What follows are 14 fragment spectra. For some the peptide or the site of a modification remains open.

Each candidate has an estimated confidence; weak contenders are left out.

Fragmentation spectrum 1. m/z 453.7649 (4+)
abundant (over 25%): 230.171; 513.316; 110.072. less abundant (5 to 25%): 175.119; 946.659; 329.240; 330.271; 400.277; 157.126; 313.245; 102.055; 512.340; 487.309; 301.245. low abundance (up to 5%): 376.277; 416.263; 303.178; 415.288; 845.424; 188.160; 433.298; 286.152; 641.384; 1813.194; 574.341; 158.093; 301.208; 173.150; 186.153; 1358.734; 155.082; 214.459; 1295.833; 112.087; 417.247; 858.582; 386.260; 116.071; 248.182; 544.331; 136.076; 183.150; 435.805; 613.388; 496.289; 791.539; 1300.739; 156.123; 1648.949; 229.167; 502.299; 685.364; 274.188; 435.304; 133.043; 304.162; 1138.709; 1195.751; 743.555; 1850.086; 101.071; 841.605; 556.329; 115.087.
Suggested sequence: K(+229.16)PGK(+229.16)EEGDPLQR
How sure: low, 50%
Runners-up: (+229.16)-KPGK(+229.16)EEGDPLQR [low, 45%]
Positional isomers that this scan does not fully resolve.
Fragment ions, taking the likeliest candidate: Imm-Q = 101.071; Imm-E = 102.055; Imm-R-NH3 = 112.087; y1-NH3 = 158.093; y1 = 175.119; whole tag = 230.171; y2-NH3 = 286.152; y2 = 303.178; a1 = 330.271; y3 = 416.263; b4++ = 435.304; y4-NH3 = 496.289; b3 = 512.340; y4 = 513.316; internal GK(+229.16)E = 544.331; internal PGK(+229.16)E = 641.384; y6 = 685.364

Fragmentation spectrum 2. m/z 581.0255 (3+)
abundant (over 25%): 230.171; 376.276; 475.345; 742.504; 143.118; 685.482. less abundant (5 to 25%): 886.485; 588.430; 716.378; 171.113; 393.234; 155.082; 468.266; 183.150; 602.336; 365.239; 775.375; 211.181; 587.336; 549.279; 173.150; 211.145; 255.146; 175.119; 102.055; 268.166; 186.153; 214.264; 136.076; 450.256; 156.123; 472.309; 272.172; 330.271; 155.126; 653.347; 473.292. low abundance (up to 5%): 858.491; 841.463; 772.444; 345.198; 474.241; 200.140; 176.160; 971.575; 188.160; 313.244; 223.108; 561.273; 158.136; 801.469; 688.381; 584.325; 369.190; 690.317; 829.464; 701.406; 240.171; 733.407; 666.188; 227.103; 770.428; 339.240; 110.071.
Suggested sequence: AVEDK(+229.16)NIGPLVK(+229.16)
How sure: high, 99%
Runners-up: none found
Fragment ions: Imm-E = 102.055; a2 = 143.118; b2 = 171.113; whole tag = 230.171; internal IGP = 268.166; y1 = 376.276; y2 = 475.345; internal EDK(+229.16)-H2O = 584.325; internal DK(+229.16)N = 587.336; y3 = 588.430; internal EDK(+229.16) = 602.336; y4 = 685.482; internal VEDK(+229.16) = 701.406; internal EDK(+229.16)N = 716.378; y5 = 742.504; b5 = 772.444; a6 = 858.491; b6 = 886.485

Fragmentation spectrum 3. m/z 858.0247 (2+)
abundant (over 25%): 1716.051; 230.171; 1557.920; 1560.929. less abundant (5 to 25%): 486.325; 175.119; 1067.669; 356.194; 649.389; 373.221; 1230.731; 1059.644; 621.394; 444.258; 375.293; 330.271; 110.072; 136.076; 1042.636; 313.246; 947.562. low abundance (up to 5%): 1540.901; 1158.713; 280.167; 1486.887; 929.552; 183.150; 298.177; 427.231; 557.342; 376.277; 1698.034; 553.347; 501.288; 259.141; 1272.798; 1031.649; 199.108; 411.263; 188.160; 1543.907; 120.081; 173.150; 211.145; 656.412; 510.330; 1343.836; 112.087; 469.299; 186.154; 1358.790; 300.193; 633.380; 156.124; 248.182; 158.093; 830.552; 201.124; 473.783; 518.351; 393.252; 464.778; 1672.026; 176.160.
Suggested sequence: (+229.16)-KQYPISLVLAPTR
How sure: medium, 80%
Runners-up: K(+229.16)QYPISLVLAPTR [very low, 15%]
Positional isomers that this scan does not fully resolve.
Fragment ions, taking the likeliest candidate: Imm-R-NH3 = 112.087; Imm-Y = 136.076; y1-NH3 = 158.093; y1 = 175.119; whole tag = 230.171; y2-NH3 = 259.141; internal PIS-H2O = 280.167; internal PIS = 298.177; internal SLV = 300.193; a1 = 330.271; y3-NH3 = 356.194; y3 = 373.221; internal PISL = 411.263; y4-NH3 = 427.231; y4 = 444.258; b6-H2O++ = 464.778; b2-NH3 = 469.299; b6++ = 473.783; b2 = 486.325; internal PISLV = 510.330; y5 = 557.342; a3 = 621.394; b3 = 649.389; y6 = 656.412; a7 = 1031.649; b7 = 1059.644; b8 = 1158.713

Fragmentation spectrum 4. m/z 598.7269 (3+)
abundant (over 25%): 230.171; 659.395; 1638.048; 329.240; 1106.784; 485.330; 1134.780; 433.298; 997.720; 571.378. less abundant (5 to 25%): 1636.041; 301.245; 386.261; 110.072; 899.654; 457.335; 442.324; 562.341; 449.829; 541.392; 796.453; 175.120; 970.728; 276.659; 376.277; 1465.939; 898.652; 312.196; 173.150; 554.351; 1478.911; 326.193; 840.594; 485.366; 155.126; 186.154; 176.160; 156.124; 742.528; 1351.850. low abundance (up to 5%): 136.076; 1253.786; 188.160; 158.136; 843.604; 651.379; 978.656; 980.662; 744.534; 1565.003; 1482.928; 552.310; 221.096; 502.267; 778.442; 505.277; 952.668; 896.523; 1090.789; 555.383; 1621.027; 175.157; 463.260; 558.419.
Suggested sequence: (+229.16)-VLVK(+229.16)VHPEGK(+229.16) as its M+1 isotope
How sure: high, 99%
Runners-up: none found
Fragment ions: Imm-H = 110.072; whole tag = 230.171; a1 = 301.245; b1 = 329.240; y1 = 376.277; y2 = 433.298; b2 = 442.324; b4++ = 449.829; internal VK(+229.16) = 457.335; b3 = 541.392; y3 = 562.341; y4 = 659.395; y5-H2O = 778.442; y5 = 796.453; b4 = 898.652; b4 M+1 = 899.654; b5 = 997.720; a6 = 1106.784; b6 = 1134.780; y8 = 1351.850

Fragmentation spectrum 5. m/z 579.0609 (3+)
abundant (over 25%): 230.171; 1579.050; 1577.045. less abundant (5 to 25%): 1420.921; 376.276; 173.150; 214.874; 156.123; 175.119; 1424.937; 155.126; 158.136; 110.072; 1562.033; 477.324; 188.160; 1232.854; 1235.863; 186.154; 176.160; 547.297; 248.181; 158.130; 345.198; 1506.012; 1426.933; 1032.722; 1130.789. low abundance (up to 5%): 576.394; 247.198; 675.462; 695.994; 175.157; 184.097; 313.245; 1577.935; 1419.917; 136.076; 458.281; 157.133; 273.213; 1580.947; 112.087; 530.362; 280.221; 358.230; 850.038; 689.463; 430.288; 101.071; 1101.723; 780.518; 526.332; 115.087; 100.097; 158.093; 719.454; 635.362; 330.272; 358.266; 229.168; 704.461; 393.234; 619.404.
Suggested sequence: (+229.16)-DK(+229.16)K(+229.16)VVTK(+229.16) as its M+1 isotope
How sure: fairly high, 90%
Runners-up: none found
Fragment ions: whole tag = 230.171; b1 = 345.198; y1-H2O = 358.266; y1 = 376.276; y2 = 477.324; b3++ = 530.362; y3 = 576.394; y4 = 675.462; y5 = 1032.722

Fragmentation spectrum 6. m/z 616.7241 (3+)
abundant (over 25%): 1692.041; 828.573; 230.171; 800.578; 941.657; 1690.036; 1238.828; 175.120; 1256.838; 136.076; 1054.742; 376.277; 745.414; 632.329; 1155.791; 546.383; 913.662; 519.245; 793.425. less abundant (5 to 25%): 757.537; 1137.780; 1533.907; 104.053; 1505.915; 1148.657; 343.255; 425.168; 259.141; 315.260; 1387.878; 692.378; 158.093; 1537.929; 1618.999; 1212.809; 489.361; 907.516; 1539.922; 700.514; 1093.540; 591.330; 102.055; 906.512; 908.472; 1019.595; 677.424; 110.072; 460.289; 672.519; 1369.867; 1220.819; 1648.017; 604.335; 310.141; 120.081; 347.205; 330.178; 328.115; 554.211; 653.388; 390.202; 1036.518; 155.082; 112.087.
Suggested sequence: (+229.16)-LK(+229.16)GAILTTMLATR as its M+1 isotope
How sure: high, 99%
Runners-up: none found
Fragment ions: Imm-M = 104.053; Imm-R-NH3 = 112.087; y1-NH3 = 158.093; y1 = 175.120; whole tag = 230.171; y2-NH3 = 259.141; a1 = 315.260; y3-NH3 = 330.178; b1 = 343.255; y3 = 347.205; y4 = 460.289; y5 = 591.330; a2 = 672.519; y6 = 692.378; b2 = 700.514; b3 = 757.537; y7 = 793.425; a4 = 800.578; b4 = 828.573; y8 = 906.512; y8 M+1 = 907.516; a5 = 913.662; b5 = 941.657; y9 = 1019.595; b6 = 1054.742; b7-H2O = 1137.780; b7 = 1155.791; b8-H2O = 1238.828; b8 = 1256.838; b9-H2O = 1369.867; b9 = 1387.878

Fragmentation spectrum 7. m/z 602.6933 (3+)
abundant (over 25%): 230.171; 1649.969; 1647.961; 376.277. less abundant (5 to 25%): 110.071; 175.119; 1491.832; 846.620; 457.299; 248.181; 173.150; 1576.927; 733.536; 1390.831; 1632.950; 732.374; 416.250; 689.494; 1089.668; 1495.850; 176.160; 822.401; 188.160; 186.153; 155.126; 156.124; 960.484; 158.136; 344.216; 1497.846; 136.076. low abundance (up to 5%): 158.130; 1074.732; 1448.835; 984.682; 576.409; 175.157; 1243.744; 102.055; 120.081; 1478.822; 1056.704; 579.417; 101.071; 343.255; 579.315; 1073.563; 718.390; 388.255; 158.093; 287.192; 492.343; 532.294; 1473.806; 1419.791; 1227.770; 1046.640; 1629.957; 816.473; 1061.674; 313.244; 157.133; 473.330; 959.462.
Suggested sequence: (+229.16)-WYNEHLK(+229.16)K(+229.16) as its M+1 isotope
How sure: high, 99%
Runners-up: none found
Fragment ions: Imm-E = 102.055; Imm-H = 110.071; Imm-Y = 136.076; whole tag = 230.171; y1 = 376.277; a1 = 388.255; b1 = 416.250; y4++ = 492.343; b2 = 579.315; y2 = 733.536; b4 = 822.401; y3 = 846.620; b5 = 959.462

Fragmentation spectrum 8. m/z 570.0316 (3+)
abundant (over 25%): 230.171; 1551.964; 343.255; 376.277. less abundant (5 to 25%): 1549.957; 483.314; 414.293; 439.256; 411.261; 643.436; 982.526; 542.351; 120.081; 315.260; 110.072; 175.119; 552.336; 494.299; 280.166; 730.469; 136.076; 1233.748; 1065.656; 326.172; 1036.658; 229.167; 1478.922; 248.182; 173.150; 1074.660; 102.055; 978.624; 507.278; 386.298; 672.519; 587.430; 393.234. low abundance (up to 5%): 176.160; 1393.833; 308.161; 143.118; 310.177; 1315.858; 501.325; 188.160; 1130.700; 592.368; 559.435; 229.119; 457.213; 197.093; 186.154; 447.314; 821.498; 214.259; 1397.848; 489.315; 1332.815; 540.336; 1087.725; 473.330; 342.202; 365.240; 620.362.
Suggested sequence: (+229.16)-YNLK(+229.16)SPAVK(+229.16) as its M+1 isotope
How sure: fairly high, 90%
Runners-up: none found
Fragment ions: Imm-Y = 136.076; whole tag = 230.171; a1 = 365.240; y1 = 376.277; b1 = 393.234; b4++ = 489.315; b2 = 507.278; a3 = 592.368; b3 = 620.362; y4 = 643.436; y5 = 730.469; y6 = 1087.725

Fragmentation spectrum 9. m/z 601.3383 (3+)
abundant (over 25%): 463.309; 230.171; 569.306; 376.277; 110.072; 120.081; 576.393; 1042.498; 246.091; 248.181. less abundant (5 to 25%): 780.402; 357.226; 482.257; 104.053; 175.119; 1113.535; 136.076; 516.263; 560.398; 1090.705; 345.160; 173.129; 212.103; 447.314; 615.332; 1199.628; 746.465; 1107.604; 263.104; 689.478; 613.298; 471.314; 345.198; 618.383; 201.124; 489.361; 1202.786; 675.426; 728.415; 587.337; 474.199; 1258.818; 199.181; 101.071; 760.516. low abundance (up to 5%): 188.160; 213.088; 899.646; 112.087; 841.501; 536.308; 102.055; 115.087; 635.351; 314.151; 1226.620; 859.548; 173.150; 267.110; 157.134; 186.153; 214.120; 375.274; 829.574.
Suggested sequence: SLRPDPNFDALISK(+229.16)
How sure: high, 99%
Runners-up: none found
Fragment ions: Imm-R-NH3 = 112.087; Imm-F = 120.081; a2 = 173.129; b2 = 201.124; internal PN = 212.103; internal PD = 213.088; whole tag = 230.171; internal FD = 263.104; b3 = 357.226; y1 = 376.277; y2 = 463.309; internal DPNF = 474.199; b5 = 569.306; y3 = 576.393; y4 = 689.478; y5 = 760.516; b7 = 780.402; b9 = 1042.498; b10 = 1113.535; b11 = 1226.620

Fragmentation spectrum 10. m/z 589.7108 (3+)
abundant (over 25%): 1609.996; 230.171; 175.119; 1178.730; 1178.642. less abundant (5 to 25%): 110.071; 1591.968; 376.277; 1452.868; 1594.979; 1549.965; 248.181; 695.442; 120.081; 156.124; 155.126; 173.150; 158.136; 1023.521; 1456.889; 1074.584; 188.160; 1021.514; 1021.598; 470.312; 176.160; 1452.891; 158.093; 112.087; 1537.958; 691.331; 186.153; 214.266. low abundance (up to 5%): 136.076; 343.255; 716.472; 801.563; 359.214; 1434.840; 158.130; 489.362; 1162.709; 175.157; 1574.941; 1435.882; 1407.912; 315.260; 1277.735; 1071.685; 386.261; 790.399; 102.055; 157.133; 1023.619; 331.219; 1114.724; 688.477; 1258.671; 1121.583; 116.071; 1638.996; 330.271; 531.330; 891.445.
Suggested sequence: (+229.16)-EK(+229.16)ILEYK(+229.16)R as its M+1 isotope
How sure: very low, 35%
Runners-up: none found
Fragment ions: Imm-E = 102.055; Imm-R-NH3 = 112.087; Imm-Y = 136.076; y1-NH3 = 158.093; y1 = 175.119; whole tag = 230.171; a1 = 331.219; b1 = 359.214; a2 = 688.477; y3 = 695.442; b2 = 716.472; a3 = 801.563; b5 = 1071.685; y7 = 1407.912

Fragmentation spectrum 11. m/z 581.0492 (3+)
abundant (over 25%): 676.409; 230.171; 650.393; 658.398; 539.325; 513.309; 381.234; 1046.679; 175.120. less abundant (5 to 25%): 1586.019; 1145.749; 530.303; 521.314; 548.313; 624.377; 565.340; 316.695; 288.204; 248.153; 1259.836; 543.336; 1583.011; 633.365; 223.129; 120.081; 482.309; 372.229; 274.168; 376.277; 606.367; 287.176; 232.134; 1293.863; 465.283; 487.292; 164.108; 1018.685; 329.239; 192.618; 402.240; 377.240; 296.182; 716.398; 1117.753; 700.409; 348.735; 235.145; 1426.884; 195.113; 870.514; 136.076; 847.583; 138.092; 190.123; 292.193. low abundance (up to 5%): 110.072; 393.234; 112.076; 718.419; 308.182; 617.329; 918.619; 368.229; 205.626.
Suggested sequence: (+229.16)-FLK(+229.16)AQVLPPLR as its M+1 isotope
How sure: high, 99%
Runners-up: none found
Fragment ions: Imm-F = 120.081; y1 = 175.120; whole tag = 230.171; y2 = 288.204; y3-NH3 = 368.229; b1 = 377.240; y4-NH3 = 465.283; y4 = 482.309; b3 = 847.583; b4 = 918.619; a5 = 1018.685; b5 = 1046.679; a6 = 1117.753; b6 = 1145.749

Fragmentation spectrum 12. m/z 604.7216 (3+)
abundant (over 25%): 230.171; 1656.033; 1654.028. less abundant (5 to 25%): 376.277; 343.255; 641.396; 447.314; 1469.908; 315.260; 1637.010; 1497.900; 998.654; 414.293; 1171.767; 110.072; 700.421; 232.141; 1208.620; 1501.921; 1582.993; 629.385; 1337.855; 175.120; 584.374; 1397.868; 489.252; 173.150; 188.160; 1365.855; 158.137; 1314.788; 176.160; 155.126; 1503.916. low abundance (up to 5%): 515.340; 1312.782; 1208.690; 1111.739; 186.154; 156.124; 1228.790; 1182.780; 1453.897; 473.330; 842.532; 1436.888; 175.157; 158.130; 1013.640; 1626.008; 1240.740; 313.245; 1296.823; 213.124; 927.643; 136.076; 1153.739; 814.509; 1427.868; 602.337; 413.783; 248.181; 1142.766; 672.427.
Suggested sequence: (+229.16)-IATNALK(+229.16)GHAK(+229.16) as its M+1 isotope
How sure: high, 99%
Runners-up: none found
Fragment ions: Imm-H = 110.072; whole tag = 230.171; a1 = 315.260; b1 = 343.255; y1 = 376.277; b2 = 414.293; y2 = 447.314; b3 = 515.340; y3 = 584.374; b4 = 629.385; y4 = 641.396; a5 = 672.427; b5 = 700.421; y5 = 998.654; y6 = 1111.739; b7-NH3 = 1153.739; y7 = 1182.780; y8 = 1296.823; y9 = 1397.868

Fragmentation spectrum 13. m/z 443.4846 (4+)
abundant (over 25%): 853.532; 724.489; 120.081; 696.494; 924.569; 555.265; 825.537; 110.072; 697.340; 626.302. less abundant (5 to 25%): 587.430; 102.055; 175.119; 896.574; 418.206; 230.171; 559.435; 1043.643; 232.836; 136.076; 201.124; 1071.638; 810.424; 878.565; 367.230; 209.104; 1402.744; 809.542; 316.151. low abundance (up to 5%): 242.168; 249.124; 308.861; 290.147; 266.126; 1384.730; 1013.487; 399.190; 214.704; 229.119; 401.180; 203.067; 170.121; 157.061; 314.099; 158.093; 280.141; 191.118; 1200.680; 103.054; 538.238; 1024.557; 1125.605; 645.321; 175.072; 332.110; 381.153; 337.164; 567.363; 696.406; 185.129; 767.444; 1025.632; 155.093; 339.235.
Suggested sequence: (+229.16)-HYDTAK(+229.16)FNC(+57.02)R as its M+1 isotope
How sure: low, 45%
Runners-up: none found
Fragment ions: Imm-H = 110.072; Imm-F = 120.081; Imm-Y = 136.076; y1-NH3 = 158.093; y1 = 175.119; whole tag = 230.171; a1 = 339.235; b1 = 367.230; b3 = 645.321; y6 = 1024.557; y7 = 1125.605

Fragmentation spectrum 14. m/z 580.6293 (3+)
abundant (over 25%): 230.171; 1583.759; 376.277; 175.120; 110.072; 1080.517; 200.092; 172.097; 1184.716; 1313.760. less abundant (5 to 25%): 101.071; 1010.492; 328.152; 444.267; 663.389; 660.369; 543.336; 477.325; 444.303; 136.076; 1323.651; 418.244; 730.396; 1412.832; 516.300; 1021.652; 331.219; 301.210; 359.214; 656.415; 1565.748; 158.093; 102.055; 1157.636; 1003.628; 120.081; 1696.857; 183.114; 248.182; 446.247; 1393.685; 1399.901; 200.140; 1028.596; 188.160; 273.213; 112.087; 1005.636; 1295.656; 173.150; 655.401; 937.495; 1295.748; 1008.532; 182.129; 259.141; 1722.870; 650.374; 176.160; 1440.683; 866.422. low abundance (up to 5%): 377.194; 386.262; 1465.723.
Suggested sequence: (+229.16)-AGTGVDNVDLEAATR plus a sodium ion in place of a proton (+21.982 Da), site not determined
How sure: fairly high, 90%
Runners-up: none found
Fragment ions: Imm-E = 102.055; Imm-R-NH3 = 112.087; y1-NH3 = 158.093; y1 = 175.120; whole tag = 230.171; y2-NH3 = 259.141; a1 = 273.213; b1 = 301.210; y4 = 418.244; b4 = 516.300; y6 = 660.369; b6 = 730.396; y9 = 1010.492; b9 = 1080.517; b12 = 1393.685

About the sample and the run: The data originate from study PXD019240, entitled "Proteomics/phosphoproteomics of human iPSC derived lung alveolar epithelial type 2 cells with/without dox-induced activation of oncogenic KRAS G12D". Derived from Homo sapiens. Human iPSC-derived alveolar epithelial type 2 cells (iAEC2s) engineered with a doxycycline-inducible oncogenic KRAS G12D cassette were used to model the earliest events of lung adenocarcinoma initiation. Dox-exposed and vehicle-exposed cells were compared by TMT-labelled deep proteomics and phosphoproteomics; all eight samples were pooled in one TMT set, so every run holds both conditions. Digested with trypsin. Instrument: Q Exactive HF-X. Where isotope peaks gave a fragment's charge, it was converted to its singly charged m/z.